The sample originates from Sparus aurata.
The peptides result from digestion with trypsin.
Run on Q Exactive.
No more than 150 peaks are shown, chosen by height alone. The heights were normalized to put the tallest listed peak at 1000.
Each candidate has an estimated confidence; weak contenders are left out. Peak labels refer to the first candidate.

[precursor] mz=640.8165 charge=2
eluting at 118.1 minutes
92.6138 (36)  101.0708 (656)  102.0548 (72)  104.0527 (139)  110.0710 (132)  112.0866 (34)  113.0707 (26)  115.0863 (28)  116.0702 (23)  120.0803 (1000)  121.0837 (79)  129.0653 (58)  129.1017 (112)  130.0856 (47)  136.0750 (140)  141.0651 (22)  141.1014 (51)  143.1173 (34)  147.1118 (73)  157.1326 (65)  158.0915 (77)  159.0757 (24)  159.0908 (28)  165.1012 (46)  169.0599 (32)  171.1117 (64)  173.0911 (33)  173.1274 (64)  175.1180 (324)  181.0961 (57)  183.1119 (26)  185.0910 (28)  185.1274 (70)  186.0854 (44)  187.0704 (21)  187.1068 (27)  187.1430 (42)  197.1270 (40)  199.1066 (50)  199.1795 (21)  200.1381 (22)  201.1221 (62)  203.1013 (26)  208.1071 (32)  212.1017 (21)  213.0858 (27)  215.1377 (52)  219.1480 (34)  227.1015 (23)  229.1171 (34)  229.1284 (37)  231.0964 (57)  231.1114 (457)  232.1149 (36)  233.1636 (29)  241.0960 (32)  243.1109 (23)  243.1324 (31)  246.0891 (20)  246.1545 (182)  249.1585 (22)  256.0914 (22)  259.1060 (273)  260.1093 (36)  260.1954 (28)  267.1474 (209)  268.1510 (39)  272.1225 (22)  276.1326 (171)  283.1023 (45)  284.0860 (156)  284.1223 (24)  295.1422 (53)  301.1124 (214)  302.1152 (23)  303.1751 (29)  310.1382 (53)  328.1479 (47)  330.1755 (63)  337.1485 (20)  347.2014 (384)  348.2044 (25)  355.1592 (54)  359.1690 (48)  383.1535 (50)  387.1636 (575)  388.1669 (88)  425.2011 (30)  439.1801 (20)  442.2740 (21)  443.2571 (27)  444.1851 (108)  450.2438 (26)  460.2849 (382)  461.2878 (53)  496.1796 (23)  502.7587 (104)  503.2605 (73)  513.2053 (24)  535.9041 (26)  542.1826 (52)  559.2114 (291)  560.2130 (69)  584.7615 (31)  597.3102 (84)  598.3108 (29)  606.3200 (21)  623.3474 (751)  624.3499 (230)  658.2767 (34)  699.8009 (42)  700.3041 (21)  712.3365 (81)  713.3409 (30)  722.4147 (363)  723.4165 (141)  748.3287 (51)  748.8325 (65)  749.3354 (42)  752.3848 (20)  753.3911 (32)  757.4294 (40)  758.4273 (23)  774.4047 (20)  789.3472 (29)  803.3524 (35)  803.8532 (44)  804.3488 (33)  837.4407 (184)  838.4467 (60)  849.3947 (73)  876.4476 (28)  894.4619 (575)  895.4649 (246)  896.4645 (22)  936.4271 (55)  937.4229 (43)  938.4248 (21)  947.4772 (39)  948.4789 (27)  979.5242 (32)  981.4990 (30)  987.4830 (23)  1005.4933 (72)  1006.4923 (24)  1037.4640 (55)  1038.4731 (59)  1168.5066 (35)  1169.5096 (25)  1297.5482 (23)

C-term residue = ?
R, that is, arginine.

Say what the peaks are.
120.0803: immonium F, 623.3474: y5, 101.0708: immonium Q, 387.1636: b3, 894.4619: y8, 231.1114: a2, 347.2014: y3, 460.2849: y4, 722.4147: y6, 175.1180: y1, 559.2114: b5, 259.1060: b2, 895.4649: y8 M+1, 624.3499: y5 M+1, 301.1124: int(QGD), 837.4407: y7, 246.1545: y2, 276.1326: int(FQ), 723.4165: y6 M+1, 136.0750: immonium Y, 444.1851: b4, 502.7587: y9-H2O(2+), 388.1669: b3 M+1, 121.0837: immonium F M+1, 158.0915: y1-NH3, 503.2605: y9-H2O(2+) M+1, 1005.4933: y9-NH3, 560.2130: b5 M+1, 330.1755: y3-NH3, 838.4467: y7 M+1, 461.2878: y4 M+1, 542.1826: b5-NH3, 215.1377: int(LT), 359.1690: a3, 186.0854: int(QG), 187.1430: int(LT-CO), 197.1270: int(LT-H2O), 229.1284: y2-NH3, 260.1093: b2 M+1, 232.1149: a2 M+1, 658.2767: b6, 112.0866: immonium R-NH3, 173.0911: int(TA), 241.0960: b2-H2O, 303.1751: y5-H2O(2+), 876.4476: y8-H2O, 443.2571: y4-NH3, 348.2044: y3 M+1, 1006.4923: y9-NH3 M+1, 302.1152: int(QGD) M+1, 272.1225: int(GDV), 896.4645: y8 M+2, 606.3200: y5-NH3, 442.2740: y4-H2O

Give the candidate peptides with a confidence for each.
(pyro)-QFQGDVYLTAR
Certainty: 99%

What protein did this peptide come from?
carbonyl reductase (NADPH) (CBR1, A0A671WT62), residues 26 to 36; it is shared, with other genes numbering 1.

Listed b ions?
b2, b3, b4, b5 and b6.